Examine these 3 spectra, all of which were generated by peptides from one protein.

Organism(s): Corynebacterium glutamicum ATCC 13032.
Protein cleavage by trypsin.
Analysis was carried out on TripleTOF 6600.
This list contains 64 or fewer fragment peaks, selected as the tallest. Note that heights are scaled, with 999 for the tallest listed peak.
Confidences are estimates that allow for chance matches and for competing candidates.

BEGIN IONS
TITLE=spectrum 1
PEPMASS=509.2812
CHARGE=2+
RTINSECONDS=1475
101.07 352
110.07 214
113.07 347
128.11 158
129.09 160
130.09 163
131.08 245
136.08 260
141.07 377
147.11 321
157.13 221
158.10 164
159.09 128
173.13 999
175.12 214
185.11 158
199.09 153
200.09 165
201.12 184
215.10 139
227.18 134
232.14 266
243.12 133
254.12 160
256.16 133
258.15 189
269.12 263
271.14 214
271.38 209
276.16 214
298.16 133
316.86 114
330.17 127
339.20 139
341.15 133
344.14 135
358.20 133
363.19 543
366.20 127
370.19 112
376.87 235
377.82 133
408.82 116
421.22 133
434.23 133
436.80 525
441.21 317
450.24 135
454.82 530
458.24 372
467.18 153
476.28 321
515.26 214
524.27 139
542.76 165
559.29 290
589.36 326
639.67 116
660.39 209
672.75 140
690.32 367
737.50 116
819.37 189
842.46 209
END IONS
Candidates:
1. GTQAAILSEK - 99%
Peak annotations:
- imm Q, 101.07
- a2, 131.08
- b2-H2O, 141.07
- y1, 147.11
- y2-H2O, 258.15
- b3-H2O, 269.12
- y2, 276.16
- b4-NH3, 341.15
- y3, 363.19
- y4, 476.28
- y5, 589.36
- y6, 660.39
- y8-NH3, 842.46
Looks chimeric with: SLEMTPEGR, 2+, precursor 510.24. Ions: y1 175.12, b2 201.12, b3 330.17, y4 458.24, y5 559.29, y6 690.32, y7 819.37

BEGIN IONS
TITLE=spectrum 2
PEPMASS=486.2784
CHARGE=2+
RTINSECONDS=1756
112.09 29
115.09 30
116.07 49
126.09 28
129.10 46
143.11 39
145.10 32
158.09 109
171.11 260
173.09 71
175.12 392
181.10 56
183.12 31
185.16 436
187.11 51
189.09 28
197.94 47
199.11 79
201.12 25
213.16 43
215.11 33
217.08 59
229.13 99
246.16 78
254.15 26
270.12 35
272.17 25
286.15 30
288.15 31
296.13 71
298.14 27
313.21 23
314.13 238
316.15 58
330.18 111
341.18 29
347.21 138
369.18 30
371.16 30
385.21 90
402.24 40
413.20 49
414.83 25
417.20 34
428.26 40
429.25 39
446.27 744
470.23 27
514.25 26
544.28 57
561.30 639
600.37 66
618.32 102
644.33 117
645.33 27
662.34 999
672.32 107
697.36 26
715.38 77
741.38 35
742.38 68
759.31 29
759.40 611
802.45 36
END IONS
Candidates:
1. LVPTDVTAR - 99%
Peak annotations:
- imm R-NH3, 112.09
- y1-NH3, 158.09
- internal-PT-CO, 171.11
- internal-TA, 173.09
- y1, 175.12
- internal-PT-H2O, 181.10
- a2, 185.16
- internal-PT, 199.11
- internal-VT, 201.12
- b2, 213.16
- y2-NH3, 229.13
- y2, 246.16
- internal-TDV-H2O, 298.14
- internal-PTD, 314.13
- internal-TDV, 316.15
- y3-NH3, 330.18
- y3, 347.21
- internal-VPTD, 413.20
- y4-H2O, 428.26
- y4-NH3, 429.25
- y4, 446.27
- internal-PTDVT, 514.25
- y5-NH3, 544.28
- y5, 561.30
- y6-H2O, 644.33
- y6-NH3, 645.33
- y6, 662.34
- y7-H2O, 741.38
- y7-NH3, 742.38
- y7, 759.40

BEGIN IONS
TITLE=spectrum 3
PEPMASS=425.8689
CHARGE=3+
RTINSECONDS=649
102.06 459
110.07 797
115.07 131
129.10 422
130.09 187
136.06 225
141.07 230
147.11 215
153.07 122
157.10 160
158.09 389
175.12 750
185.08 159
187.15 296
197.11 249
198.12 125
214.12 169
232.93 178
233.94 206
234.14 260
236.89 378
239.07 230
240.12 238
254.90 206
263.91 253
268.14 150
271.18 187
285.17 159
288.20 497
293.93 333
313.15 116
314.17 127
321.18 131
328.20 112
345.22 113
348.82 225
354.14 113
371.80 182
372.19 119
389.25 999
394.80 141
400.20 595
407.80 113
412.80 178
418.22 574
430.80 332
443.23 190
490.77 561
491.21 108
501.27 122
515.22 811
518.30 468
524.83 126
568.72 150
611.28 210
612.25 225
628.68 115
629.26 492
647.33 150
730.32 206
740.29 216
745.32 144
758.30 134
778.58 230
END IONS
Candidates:
1. GRADDNEETIR - 99%
Peak annotations:
- imm E, 102.06
- y1-NH3, 158.09
- y1, 175.12
- b2-NH3, 197.11
- b3-NH3, 268.14
- y2-NH3, 271.18
- b3, 285.17
- y2, 288.20
- y6-H2O^2, 372.19
- y3, 389.25
- b4, 400.20
- y4-NH3, 501.27
- b5, 515.22
- y4, 518.30
- b6-NH3, 612.25
- b6, 629.26
- y5, 647.33
- b7-H2O, 740.29
- b7, 758.30

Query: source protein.
Adenylate kinase (adk, P49973).

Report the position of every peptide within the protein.
GTQAAILSEK (14-23), LVPTDVTAR (58-66), GRADDNEETIR (128-138).

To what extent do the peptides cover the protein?
Out of 181 residues, 30; that is 17%.